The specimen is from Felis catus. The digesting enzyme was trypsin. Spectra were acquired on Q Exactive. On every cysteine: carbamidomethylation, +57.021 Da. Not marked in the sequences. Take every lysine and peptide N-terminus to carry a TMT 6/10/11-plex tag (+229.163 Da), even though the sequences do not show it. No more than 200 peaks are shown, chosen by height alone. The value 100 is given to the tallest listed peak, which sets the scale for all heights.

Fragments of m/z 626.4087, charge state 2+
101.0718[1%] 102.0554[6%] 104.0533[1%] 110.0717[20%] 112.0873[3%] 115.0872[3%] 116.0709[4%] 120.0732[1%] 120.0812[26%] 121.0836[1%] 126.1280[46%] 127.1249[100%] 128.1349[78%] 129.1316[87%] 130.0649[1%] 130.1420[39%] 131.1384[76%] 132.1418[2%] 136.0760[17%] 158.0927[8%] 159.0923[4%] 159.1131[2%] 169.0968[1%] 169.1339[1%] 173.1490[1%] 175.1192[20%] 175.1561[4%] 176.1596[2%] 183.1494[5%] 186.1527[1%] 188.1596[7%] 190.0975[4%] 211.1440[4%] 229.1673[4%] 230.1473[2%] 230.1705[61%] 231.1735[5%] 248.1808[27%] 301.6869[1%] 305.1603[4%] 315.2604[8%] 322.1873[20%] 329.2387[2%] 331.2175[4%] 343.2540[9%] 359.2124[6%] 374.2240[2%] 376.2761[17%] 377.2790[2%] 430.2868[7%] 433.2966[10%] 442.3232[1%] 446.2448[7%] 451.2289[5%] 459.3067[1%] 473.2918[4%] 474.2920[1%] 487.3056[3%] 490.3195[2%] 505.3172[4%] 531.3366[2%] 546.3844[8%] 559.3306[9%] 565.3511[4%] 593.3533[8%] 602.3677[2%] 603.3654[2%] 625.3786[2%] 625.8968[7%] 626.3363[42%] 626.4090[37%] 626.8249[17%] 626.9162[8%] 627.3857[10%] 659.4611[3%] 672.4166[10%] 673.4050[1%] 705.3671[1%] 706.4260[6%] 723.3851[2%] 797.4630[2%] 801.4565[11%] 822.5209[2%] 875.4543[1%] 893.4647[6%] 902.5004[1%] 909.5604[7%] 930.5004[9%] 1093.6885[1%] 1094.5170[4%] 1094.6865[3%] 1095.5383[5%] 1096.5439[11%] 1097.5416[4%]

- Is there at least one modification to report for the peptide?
  No modifications to list.

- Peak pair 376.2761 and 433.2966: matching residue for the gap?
  The residue mass of glycine (G) is 57.0215, which matches the gap of 57.0205.

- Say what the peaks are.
  376.2761 is y1 | 433.2966 is y2 | 546.3844 is y3 | 659.4611 is y4 | 822.5209 is y5 | 909.5604 is y6 | 343.2540 is b1 | 430.2868 is b2 | 593.3533 is b3 | 706.4260 is b4 | 315.2604 is a1 | 565.3511 is a3 | 626.4090 is p 2+ | 136.0760 is immonium Y | 230.1705 is intact tag | 126.1280 is tag reporter | 127.1249 is tag reporter | 128.1349 is tag reporter | 129.1316 is tag reporter | 130.1420 is tag reporter | 131.1384 is tag reporter | 132.1418 is tag reporter iso1 | 231.1735 is intact tag iso1 | 377.2790 is y1 iso1 | 626.9162 is p 2+ iso1

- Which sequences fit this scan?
  ISYIIGK
Chance of being right: 99%
Other possibilities: none

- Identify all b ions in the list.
  b1, b2, b3 and b4.

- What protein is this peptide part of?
  Complement C3 (C3, Q2UVX4, Bos taurus), residues 1616 to 1622 (shared; other genes: 1).